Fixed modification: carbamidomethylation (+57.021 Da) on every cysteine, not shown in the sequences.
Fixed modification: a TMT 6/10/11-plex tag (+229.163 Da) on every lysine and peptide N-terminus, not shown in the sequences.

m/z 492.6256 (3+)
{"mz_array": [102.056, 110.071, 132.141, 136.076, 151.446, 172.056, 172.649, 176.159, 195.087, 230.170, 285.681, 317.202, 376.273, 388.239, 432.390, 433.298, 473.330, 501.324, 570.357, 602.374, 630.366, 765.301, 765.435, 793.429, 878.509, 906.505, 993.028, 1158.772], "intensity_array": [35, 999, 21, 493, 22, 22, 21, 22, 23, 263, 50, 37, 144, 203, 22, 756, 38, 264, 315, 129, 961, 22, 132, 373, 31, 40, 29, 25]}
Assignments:
mz,ion
376.273,y1
433.298,y2
570.357,y3
285.681,y3^2
317.202,b1
388.239,b2
501.324,b3
630.366,b4
793.429,b5
906.505,b6
473.330,a3
602.374,a4
765.435,a5
195.087,int(HG)
102.056,immonium E
110.071,immonium H
136.076,immonium Y
230.170,tag ion
Interpretation: SALEYLHGK
Probability: 99%
Runners-up: none close
Mods: only the fixed ones; Elemental formula: C62[13C]8H112N14[15N]2O18; Calculated monoisotopic mass: 1474.8550 Da; Precursor mass error: +0.0 ppm; Order not fixed by the main ion series: none

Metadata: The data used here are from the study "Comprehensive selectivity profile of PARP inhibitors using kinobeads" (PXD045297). The sample was obtained from Homo sapiens. Conditions of this sample: material: lysate mix of HEK293, K-562, HepG2 cells and placenta; method: kinobeads pull-down, TMT labelled. For digestion, trypsin was used.